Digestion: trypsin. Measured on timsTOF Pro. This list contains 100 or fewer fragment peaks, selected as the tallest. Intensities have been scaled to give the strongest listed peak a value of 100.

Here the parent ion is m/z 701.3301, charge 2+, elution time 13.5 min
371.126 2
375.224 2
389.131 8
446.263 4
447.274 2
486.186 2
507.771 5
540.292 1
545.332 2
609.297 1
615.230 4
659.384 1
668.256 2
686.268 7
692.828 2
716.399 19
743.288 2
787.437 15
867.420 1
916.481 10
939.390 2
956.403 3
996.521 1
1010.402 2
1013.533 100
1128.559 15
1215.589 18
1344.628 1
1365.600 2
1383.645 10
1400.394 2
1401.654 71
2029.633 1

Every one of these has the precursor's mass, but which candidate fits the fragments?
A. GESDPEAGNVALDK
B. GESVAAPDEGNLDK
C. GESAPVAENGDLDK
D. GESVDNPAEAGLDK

A; GESDPEAGNVALDK.

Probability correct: 0.99
Peak identities:
m/z 375.22: y3
m/z 446.26: y4
m/z 545.33: y5
m/z 659.38: y6
m/z 716.40: y7
m/z 787.44: y8
m/z 916.48: y9
m/z 1013.53: y10
m/z 1128.56: y11
m/z 1215.59: y12
m/z 1344.63: y13
m/z 389.13: b4
m/z 486.19: b5
m/z 615.23: b6
m/z 686.27: b7
m/z 743.29: b8
m/z 956.40: b10
m/z 371.13: b4-H2O
m/z 668.26: b7-H2O
m/z 1010.40: b11-NH3
m/z 1401.65: precursor